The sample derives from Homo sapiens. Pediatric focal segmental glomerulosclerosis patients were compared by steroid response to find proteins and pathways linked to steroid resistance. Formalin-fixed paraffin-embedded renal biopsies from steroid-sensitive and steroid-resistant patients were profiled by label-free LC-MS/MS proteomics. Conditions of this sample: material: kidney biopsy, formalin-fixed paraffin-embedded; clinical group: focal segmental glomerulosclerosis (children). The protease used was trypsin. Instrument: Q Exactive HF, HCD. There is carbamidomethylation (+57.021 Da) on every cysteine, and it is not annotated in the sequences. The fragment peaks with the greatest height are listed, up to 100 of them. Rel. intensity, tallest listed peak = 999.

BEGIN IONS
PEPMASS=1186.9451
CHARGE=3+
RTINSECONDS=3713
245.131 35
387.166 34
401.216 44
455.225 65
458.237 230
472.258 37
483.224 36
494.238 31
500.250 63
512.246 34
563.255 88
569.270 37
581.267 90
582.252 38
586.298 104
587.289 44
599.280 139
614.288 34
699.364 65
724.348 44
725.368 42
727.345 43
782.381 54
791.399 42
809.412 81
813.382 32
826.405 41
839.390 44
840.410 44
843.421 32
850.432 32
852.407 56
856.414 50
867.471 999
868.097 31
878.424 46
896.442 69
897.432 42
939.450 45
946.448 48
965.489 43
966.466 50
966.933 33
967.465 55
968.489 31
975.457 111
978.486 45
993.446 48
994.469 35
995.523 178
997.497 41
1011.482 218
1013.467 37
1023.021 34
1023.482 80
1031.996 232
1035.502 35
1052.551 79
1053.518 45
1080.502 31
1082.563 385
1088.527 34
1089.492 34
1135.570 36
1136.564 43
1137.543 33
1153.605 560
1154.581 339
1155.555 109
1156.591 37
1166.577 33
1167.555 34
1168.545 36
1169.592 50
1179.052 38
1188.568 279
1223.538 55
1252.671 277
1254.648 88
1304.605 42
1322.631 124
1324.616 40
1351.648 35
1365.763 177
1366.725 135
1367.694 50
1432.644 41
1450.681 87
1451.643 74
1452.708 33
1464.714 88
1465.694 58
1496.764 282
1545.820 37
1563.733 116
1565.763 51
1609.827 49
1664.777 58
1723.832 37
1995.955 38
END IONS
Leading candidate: TAGPQGSPLSDPDVQITGNNIMLVASQPALQGPER
Confidence: 0.99
Precursor mass error: +9.8 ppm; Intensity explained: 54%; From protein: Basement membrane-specific heparan sulfate proteoglycan core protein (HSPG2, P98160); Organism: Homo sapiens; Peptide ends: one end was not made by the enzyme
Fragment ions: 401.216 y3 | 458.237 y4 | 586.298 y5 | 867.471 y8 | 995.523 y9 | 1082.563 y10 | 1153.605 y11 | 1252.671 y12 | 1365.763 y13 | 1496.764 y14 | 455.225 b5 | 512.246 b6 | 599.280 b7 | 809.412 b9 | 896.442 b10 | 1011.482 b11 | 1223.538 b13 | 1322.631 b14 | 1450.681 b15 | 569.270 y5-NH3 | 850.432 y8-NH3 | 978.486 y9-NH3 | 1135.570 y11-H2O | 1136.564 y11-NH3 | 494.238 b6-H2O | 581.267 b7-H2O | 582.252 b7-NH3 | 791.399 b9-H2O | 878.424 b10-H2O | 993.446 b11-H2O | 1304.605 b14-H2O | 1432.644 b15-H2O | 245.131 int(IM) | 387.166 int(TGNN) | 472.258 int(NIML)